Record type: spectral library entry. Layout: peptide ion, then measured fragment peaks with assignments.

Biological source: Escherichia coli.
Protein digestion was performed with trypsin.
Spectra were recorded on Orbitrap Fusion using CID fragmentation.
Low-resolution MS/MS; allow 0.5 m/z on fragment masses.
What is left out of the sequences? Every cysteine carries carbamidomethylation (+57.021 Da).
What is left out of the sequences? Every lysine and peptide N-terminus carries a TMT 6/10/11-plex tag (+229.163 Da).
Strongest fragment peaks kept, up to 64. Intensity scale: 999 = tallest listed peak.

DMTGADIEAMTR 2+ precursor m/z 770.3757
288.1	55	?
345.2	173	b1
448.4	44	?
467.3	52	?
476.2	68	b2
478.2	315	y4
485.7	94	?
531.9	46	?
533.2	33	?
567.3	96	?
577.2	103	b3
588.8	60	?
607.2	36	y5
634.3	69	b4
652.7	51	?
658.3	33	?
661.5	123	?
670.2	79	?
683.3	43	?
705.3	100	b5
720.3	874	y6
721.2	130	y6 M+1
722.3	70	?
726.2	53	?
731.4	34	?
739.2	43	?
745.3	40	?
748.4	215	?
749.4	52	?
752.7	45	?
758.9	35	?
761.3	230	precursor-H2O^2
761.9	51	?
818.4	32	y7-NH3
820.3	999	b6
821.3	163	b6 M+1
835.4	78	y7
844.3	34	?
847.2	37	?
875.0	37	?
906.5	41	y8
932.5	83	?
933.5	147	b7
963.4	155	y9
970.5	280	?
971.4	79	?
989.0	130	?
989.5	79	?
1002.6	43	?
1011.4	81	?
1034.4	34	?
1062.5	415	b8
1064.4	214	y10
1133.5	290	b9
1195.5	260	y11
1196.5	41	y11 M+1
1264.5	90	b10
1310.5	80	?
1321.5	38	?
1339.6	73	?
1347.5	37	?
1365.6	56	b11
1381.6	471	?
1382.7	95	?
Confidence: 0.99

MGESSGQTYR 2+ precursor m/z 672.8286
230.1	163	?
321.2	50	y2-NH3
333.1	43	a1
338.1	38	y2
361.1	153	b1
380.7	25	?
404.1	30	?
418.2	20	b2
422.1	37	y3-NH3
495.1	72	?
504.1	40	?
519.2	59	a3
547.2	298	b3
548.3	24	b3 M+1
576.7	29	?
616.3	35	b4-H2O
624.2	53	y5
634.2	101	b4
641.7	54	?
642.5	38	?
643.1	38	?
646.7	31	?
649.8	28	?
650.7	349	?
651.6	106	?
652.2	25	?
655.0	25	?
655.7	38	?
657.8	73	?
664.0	477	precursor-H2O^2
711.2	69	y6
721.3	67	b5
760.3	27	b6-H2O
778.4	50	b6
798.3	332	y7
799.3	33	y7 M+1
878.3	39	?
906.3	314	b7
909.2	20	?
924.5	22	?
927.4	55	y8
963.6	26	?
979.3	21	?
984.4	487	y9
985.3	75	y9 M+1
986.4	20	?
989.4	91	b8-H2O
990.4	27	?
1007.4	271	b8
1008.2	20	?
1115.5	188	?
1116.4	20	?
1126.2	27	?
1142.5	73	a9
1152.5	51	b9-H2O
1168.5	39	?
1169.4	89	?
1170.5	225	b9
1171.4	35	b9 M+1
1186.0	20	?
1186.5	999	?
1187.5	114	?
1188.5	155	?
1214.4	46	?
Confidence: 0.99